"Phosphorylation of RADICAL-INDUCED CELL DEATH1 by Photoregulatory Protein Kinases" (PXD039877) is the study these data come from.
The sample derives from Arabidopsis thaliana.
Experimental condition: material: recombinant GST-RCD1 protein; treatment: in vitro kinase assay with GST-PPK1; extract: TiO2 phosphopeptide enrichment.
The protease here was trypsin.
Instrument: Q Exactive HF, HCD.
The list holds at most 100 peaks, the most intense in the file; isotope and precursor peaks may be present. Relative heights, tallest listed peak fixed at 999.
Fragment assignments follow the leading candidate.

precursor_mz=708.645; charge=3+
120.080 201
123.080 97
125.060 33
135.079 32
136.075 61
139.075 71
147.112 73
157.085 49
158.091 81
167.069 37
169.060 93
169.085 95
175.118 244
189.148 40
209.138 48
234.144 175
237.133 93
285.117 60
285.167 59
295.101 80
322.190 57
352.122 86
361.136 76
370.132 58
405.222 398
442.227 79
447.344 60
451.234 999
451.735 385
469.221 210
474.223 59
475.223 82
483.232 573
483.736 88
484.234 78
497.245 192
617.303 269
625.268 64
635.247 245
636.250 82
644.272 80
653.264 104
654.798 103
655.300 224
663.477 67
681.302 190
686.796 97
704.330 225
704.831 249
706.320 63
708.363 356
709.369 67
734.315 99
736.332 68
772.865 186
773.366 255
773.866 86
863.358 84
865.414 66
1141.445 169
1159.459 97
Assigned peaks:
* 451.234 = y7-CH4SO++
* 483.232 = y7++
* 405.222 = y3-CH4SO
* 451.735 = y7-CH4SO++ 13C
* 617.303 = y5-CH4SO
* 704.831 = y11-CH4SO++ 13C
* 635.247 = b7-H2O
* 175.118 = y1
* 704.330 = y11-CH4SO++
* 469.221 = y3
* 120.080 = immonium F
* 497.245 = int. DQRP
* 681.302 = y5
* 1141.445 = b11-H2O
* 653.264 = b7
* 654.798 = y10-CH4SO++
* 734.315 = b8-H2O
* 1159.459 = b11
* 686.796 = y10++
* 169.060 = b2-H2O
* 483.736 = y7++ 13C
* 863.358 = b9-H2O
* 636.250 = b7-H2O 13C
* 158.091 = y1-NH3
* 644.272 = b12++
* 484.234 = y7++ 13C2
* 736.332 = y11++
* 625.268 = a7
* 136.075 = immonium Y
* 474.223 = y7-H2O++
* 370.132 = b5-H2O
* 322.190 = y2
Peptide matches:
* EGGSGQHVEYDQRPDM[+15.9949]FR	probable
Theoretical neutral mass: 2122.9127 Da
Explained intensity: 68%
Bond coverage: 8 of 17
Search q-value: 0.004
Observed mass: 2122.913 Da